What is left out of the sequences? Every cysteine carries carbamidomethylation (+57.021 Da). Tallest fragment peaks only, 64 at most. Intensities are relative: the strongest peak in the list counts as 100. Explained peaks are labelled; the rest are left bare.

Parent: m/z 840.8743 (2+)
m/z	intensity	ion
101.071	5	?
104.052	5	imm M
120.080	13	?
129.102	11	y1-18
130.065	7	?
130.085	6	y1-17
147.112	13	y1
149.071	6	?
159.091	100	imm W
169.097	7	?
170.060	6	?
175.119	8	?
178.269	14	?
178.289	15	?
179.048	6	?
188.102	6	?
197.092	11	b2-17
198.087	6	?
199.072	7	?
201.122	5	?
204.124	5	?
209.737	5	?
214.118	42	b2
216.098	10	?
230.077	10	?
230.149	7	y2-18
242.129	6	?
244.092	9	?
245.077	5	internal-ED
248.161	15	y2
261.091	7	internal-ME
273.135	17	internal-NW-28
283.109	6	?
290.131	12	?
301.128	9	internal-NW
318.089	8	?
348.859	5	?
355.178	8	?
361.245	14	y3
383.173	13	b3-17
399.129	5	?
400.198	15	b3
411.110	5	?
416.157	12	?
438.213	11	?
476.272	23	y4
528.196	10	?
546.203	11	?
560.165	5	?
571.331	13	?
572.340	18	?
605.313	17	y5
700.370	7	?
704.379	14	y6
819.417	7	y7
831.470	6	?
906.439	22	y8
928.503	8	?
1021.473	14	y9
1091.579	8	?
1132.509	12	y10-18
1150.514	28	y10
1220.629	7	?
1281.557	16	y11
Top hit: VNWMEDSDVEDLTK
Match confidence: secure, 99%
Formula: C71H109N17O28S; Matched intensity: 58%; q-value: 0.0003; Protein: Legumain (LGMN, Q99538); Species: Homo sapiens; Measured neutral mass: 1679.734 Da; Cleavage: one end was not made by the enzyme; Order not fixed by the main ion series: V1-N2

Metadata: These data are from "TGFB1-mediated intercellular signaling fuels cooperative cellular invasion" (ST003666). Species sampled: Homo sapiens. The study asks how leader and follower cell subpopulations, isolated from a collectively invading cancer cell population by image-guided selection (SaGA), communicate during cooperative invasion. Conditioned media from the two subpopulations were compared by label-free proteomics to define differences in their secreted proteins. Recorded for this sample: material: conditioned medium; strain: follower subpopulation. The sample was digested using trypsin. Instrument: Thermo Orbitrap Fusion Lumos Tribrid; fragmentation: HCD.